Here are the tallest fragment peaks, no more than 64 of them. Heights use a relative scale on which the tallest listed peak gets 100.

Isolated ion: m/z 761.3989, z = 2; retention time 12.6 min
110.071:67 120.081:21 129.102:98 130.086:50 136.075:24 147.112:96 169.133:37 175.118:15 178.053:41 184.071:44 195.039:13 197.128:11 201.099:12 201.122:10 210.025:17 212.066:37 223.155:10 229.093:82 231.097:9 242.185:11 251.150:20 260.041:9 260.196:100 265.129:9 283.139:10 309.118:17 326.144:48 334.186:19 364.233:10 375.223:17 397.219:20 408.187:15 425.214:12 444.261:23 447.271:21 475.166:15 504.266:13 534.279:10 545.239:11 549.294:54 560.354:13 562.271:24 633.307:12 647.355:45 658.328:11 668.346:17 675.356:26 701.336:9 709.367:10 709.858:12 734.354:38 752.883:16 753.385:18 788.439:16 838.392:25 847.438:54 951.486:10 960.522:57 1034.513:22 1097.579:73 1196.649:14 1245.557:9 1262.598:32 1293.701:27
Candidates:
1) NNPVHLITEEDLK (confidence 0.99)
Formula: C66H108N18O23 | Calculated mass: 1520.7835 Da | Precursor error: -0.1 ppm | Backbone bonds with an ion: 11 of 12 | Protein match: E3 UFM1-protein ligase 1 (UFL1, O94874) | Taxon: Homo sapiens
Explained peaks: immonium H 110.071 | y1-H2O 129.102 | y1-NH3 130.086 | y1 147.112 | int PV-CO 169.133 | int PV 197.128 | a2 201.099 | b2-NH3 212.066 | int HL-CO 223.155 | b2 229.093 | int TE 231.097 | y2-H2O 242.185 | int HL 251.150 | y2 260.196 | b3-NH3 309.118 | b3 326.144 | int PVH 334.186 | int HLI 364.233 | y3 375.223 | a4 397.219 | b4-NH3 408.187 | b4 425.214 | int PVHL 447.271 | int TEED 475.166 | y4 504.266 | a5 534.279 | y9^2 549.294 | int PVHLI 560.354 | b5 562.271 | y5 633.307 | y11^2 647.355 | b6-NH3 658.328 | b6 675.356 | y6 734.354 | precursor-NH3^2 752.883 | precursor-NH3^2 isotope 753.385 | b7 788.439 | y7 847.438 | y8 960.522 | y9 1097.579 | y10 1196.649 | b11 1262.598 | y11 1293.701

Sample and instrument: The specimen is from Homo sapiens. The sample: strain: 786-O; material: cell lysate immunoprecipitate; health: clear cell renal cell carcinoma; treatment: MG132; time: 6 h; extract: anti-WRNIP1 immunoprecipitation. The proteins were cleaved with trypsin. Data were collected with HCD fragmentation on Q Exactive HF.